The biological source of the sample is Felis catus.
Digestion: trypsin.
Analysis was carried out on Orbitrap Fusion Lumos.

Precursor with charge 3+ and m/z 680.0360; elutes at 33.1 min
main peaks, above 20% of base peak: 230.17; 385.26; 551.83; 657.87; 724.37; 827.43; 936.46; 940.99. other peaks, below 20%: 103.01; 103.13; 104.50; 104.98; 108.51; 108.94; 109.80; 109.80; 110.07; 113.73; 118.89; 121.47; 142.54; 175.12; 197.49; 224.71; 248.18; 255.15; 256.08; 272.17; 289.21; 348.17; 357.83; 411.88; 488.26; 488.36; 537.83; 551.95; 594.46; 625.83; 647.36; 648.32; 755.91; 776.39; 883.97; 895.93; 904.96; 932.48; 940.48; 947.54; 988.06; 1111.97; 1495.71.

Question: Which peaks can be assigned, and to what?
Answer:
110.07,imm H
175.12,y1
230.17,cleaved tag
255.15,y2-NH3
272.17,y2
289.21,a1
385.26,y3
551.83,b6 2+
647.36,y9 2+
657.87,b8 2+
724.37,y6
776.39,y11 2+
827.43,b11 2+
883.97,b12 2+
936.46,y8

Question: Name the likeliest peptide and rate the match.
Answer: [+229.1629]-SGLEEK[+229.1629]PDSHDIPR
ID confidence: very high

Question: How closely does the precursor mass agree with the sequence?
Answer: The m/z calculates to 680.0372, so the error is -1.7 ppm.